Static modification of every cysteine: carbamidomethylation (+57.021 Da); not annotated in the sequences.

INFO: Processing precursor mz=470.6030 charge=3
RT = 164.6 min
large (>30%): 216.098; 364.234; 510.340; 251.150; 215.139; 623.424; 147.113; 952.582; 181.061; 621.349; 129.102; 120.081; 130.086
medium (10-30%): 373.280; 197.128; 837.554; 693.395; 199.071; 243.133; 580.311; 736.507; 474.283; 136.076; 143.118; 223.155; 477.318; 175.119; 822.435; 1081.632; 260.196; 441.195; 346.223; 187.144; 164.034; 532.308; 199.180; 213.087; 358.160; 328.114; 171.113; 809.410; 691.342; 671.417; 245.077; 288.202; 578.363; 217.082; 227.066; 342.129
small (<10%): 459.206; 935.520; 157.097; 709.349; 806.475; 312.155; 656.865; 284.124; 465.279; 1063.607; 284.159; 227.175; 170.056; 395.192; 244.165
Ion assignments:
147.113: y1 +K
260.196: y2 +I
373.280: y3 +L
187.144: y3^2
510.340: y4 +H
623.424: y5 +I
736.507: y6 +L
837.554: y7 +T
952.582: y8 +D
1081.632: y9 +Q(+0.98)
216.098: b2 +SQ
129.102: y1-H2O
130.086: y1-NH3
1063.607: y9-H2O
532.308: y9-H2O^2
199.071: b2-NH3
312.155: b3-NH3
441.195: b4-NH3
358.160: int(LQ(+0.98)D)
364.234: int(LIH)
459.206: int(LQ(+0.98)DT)
465.279: int(TLIH)
477.318: int(LIHL)
Proposed peptide: SQLQ(+0.98)DTLIHLIK
Chance of being right: 90%
Could also be: SQ(+0.98)LQDTLIHLIK (5%)
PTMs: deamidation on Q4
Formula: C63H108N16O20
Monoisotopic mass: 1408.7926 Da
Bonds covered: 10 of 11

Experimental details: Origin (species): Homo sapiens. Experimental condition: run type: fraction series; strain: HEK293; material: cells; dose: 250 µg peptide; fraction: 06. Enzymatic digestion was performed using trypsin. Fragmentation was done with HCD.